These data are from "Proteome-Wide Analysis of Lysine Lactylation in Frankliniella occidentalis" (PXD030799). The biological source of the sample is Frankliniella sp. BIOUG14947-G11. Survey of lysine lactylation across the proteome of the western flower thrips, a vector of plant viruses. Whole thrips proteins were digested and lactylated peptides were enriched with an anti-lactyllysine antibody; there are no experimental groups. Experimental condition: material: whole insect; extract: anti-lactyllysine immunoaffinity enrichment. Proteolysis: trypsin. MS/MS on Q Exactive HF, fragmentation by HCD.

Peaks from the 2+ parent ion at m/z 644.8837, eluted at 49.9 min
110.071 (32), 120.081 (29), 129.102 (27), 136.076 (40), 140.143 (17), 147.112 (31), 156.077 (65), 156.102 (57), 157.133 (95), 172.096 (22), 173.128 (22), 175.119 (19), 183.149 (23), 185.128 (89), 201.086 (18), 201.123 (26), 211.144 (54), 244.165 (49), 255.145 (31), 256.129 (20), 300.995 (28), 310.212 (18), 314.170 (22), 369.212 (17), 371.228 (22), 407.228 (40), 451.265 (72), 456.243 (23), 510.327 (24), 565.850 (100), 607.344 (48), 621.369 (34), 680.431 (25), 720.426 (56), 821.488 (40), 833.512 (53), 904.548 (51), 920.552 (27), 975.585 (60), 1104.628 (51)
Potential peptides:
- ALEAALIK(lac)YPK: probable
Formula: C61H101N13O17; Calculated mass: 1287.7438 Da; Precursor error: +7.0 ppm; Cleavages seen: 9 of 10; Neutral mass: 1287.753 Da; Stretches of unproven order: A1-L2
What each peak is:
157.133	a2
185.128	b2
975.585	y8
720.426	y5
833.512	y6
904.548	y7
1104.628	y9
244.165	y2
607.344	y4
136.076	immonium Y
407.228	y3
147.112	y1
129.102	y1-H2O
456.243	b5
314.170	b3
201.086	int(EA)